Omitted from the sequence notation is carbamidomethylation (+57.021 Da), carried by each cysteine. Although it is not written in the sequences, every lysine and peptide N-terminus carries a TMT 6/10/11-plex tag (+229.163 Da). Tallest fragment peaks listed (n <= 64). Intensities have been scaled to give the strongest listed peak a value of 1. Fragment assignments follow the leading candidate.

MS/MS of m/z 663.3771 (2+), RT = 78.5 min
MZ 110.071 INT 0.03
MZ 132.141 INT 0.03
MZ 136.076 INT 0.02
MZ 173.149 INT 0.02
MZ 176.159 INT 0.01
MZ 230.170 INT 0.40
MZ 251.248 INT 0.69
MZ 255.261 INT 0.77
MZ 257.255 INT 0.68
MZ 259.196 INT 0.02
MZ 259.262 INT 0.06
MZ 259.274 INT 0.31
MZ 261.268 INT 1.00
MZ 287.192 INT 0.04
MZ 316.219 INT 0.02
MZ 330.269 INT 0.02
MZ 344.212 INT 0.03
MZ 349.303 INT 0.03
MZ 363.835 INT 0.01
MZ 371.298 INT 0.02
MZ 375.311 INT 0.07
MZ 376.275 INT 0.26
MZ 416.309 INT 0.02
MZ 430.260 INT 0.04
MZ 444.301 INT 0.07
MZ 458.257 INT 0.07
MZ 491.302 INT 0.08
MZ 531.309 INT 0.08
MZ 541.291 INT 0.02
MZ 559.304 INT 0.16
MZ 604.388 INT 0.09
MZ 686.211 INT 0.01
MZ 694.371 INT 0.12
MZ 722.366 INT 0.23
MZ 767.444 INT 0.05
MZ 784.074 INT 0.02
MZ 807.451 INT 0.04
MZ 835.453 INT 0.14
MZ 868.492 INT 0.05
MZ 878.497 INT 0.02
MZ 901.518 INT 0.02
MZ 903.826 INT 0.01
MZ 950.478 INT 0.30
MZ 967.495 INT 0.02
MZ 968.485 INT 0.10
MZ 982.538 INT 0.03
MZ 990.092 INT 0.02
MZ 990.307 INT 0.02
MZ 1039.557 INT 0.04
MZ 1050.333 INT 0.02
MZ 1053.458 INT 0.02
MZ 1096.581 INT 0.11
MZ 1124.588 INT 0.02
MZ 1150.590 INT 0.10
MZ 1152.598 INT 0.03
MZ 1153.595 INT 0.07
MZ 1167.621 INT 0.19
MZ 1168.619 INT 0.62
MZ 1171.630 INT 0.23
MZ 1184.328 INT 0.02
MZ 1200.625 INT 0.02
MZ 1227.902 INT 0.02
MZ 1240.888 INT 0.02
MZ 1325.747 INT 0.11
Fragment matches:
y_1	376.28
y_2	491.30
y_3	604.39
y_4	767.44
y_5	868.49
y_6	982.54
y_7	1039.56
b_1	287.19
b_2	344.21
b_3	458.26
b_4	559.30
b_5	722.37
b_6	835.45
b_7	950.48
b_4-H2O	541.29
a_1	259.20
a_2	316.22
a_3	430.26
a_4	531.31
a_5	694.37
a_6	807.45
prec	1325.75
imm. Y	136.08
tag ion	230.17
Ranking:
- GGNTYLDK	very strong
Modifications: only the fixed ones
Theoretical neutral mass: 1324.7393 Da
Precursor mass error: +0.3 ppm
Explained intensity: 31%
Backbone bonds with an ion: 7 of 7
Protein match: VWFA domain-containing protein (MGAL_10B052808, A0A8B6CB10)

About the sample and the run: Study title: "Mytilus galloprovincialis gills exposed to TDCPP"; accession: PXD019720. The sample was prepared from Mytilus galloprovincialis. Protease used: trypsin. What were the spectra measured on? LTQ Orbitrap Elite.